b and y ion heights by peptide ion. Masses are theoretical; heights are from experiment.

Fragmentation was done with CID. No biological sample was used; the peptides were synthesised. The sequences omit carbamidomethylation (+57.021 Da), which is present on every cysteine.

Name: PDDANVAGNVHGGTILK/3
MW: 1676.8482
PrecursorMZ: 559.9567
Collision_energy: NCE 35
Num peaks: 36
213.087 100 b2
260.197 40 y2
328.114 150 b3
363.219 200 y7++
373.281 20 y3
399.151 100 b4
412.753 70 y8++
469.775 60 y9++
474.329 80 y4
498.285 310 y10++
513.194 110 b5
531.350 90 y5
533.804 999 y11++
545.749 140 b11++
574.260 40 b12++
583.338 190 y12++
588.372 330 y6
602.771 20 b13++
612.262 200 b6
640.359 460 y13++
653.295 80 b14++
675.878 350 y14++
683.299 60 b7
709.837 70 b15++
725.430 480 y7
733.392 989 y15++
740.321 30 b8
766.379 100 b16++
790.905 809 y16++
824.499 50 y8
854.364 70 b9
938.542 40 y9
953.432 60 b10
995.563 130 y10
1066.600 120 y11
1165.669 10 y12

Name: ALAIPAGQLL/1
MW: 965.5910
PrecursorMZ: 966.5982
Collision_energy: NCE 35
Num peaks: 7
537.340 30 b6
594.361 10 b7
598.356 999 y6
711.440 130 y7
722.420 190 b8
782.477 40 y8
835.504 330 b9

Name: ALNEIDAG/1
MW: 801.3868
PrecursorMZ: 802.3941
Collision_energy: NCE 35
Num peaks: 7
299.171 20 b3
428.214 210 b4
504.230 10 y5
541.298 420 b5
618.273 70 y6
656.325 430 b6
727.362 999 b7

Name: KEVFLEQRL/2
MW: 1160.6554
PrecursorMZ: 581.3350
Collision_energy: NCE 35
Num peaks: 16
258.145 130 b2
288.203 50 y2
357.213 220 b3
403.232 10 y6++
416.262 659 y3
504.282 140 b4
515.788 480 b8++
517.287 20 y8++
545.304 509 y4
617.366 180 b5
658.388 539 y5
746.408 330 b6
805.457 919 y6
874.467 30 b7
904.525 999 y7
1033.568 939 y8

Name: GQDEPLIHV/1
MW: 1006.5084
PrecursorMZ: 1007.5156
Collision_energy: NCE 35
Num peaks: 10
368.229 80 y3
430.157 20 b4
481.313 30 y4
527.210 20 b5
578.366 589 y5
640.294 80 b6
707.409 140 y6
753.378 509 b7
822.436 80 y7
890.437 999 b8

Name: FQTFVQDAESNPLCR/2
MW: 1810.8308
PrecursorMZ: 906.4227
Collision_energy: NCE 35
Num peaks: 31
276.134 118 b2
335.150 118 y2
377.182 39 b3
438.206 39 y7++
448.234 78 y3
473.724 98 y8++
524.250 59 b4
531.238 98 y9++
545.286 764 y4
595.267 39 y10++
623.319 235 b5
644.801 176 y11++
659.329 353 y5
718.335 78 y12++
746.361 548 y6
751.377 215 b6
768.859 118 y13++
832.888 137 y14++
866.404 137 b7
875.404 999 y7
937.441 176 b8
946.441 450 y8
1061.468 215 y9
1066.484 157 b9
1153.516 157 b10
1189.527 490 y10
1267.559 333 b11
1288.595 313 y11
1364.612 39 b12
1435.663 235 y12
1536.711 255 y13

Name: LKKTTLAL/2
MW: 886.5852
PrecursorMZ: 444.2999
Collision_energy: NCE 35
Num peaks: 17
132.102 70 y1
203.139 250 y2
242.186 240 b2
286.692 20 b5++
316.223 40 y3
343.234 70 b6++
370.281 140 b3
378.753 729 b7++
387.758 490 y7++
417.271 50 y4
471.329 60 b4
518.318 40 y5
572.377 90 b5
646.413 999 y6
685.461 390 b6
756.498 320 b7
774.508 150 y7

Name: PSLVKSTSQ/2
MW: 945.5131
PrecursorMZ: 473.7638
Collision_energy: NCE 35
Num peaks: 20
147.076 133 y1
185.092 333 b2
234.108 166 y2
275.645 33 y5++
298.176 350 b3
335.156 50 y3
357.213 17 b7++
381.721 100 y7++
397.245 466 b4
400.729 33 b8++
422.188 216 y4
425.237 50 y8++
525.340 133 b5
550.283 699 y5
612.372 50 b6
649.352 866 y6
713.419 117 b7
762.436 999 y7
800.451 416 b8
849.468 500 y8

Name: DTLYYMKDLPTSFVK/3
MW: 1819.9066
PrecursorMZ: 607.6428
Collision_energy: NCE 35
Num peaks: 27
217.082 70 b2
330.166 40 b3
339.695 460 y6++
393.250 20 y3
396.237 20 y7++
458.218 20 b7++
480.282 30 y4
493.229 60 b4
515.731 60 b8++
517.798 30 y9++
572.273 240 b9++
581.329 230 y5
583.318 70 y10++
620.800 30 b10++
656.293 70 b5
664.850 180 y11++
671.323 10 b11++
678.382 979 y6
746.381 669 y12++
787.333 40 b6
788.374 20 b13++
791.466 10 y7
802.923 999 y13++
837.908 120 b14++
906.493 50 y8
1030.455 280 b8
1143.539 150 b9

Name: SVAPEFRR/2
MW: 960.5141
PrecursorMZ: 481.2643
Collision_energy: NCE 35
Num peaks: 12
175.119 250 y1
187.108 220 b2
258.145 80 b3
304.169 50 y4++
331.220 30 y2
352.696 999 y5++
388.214 869 y6++
437.748 80 y7++
607.331 30 y4
704.384 250 y5
775.421 100 y6
787.410 170 b7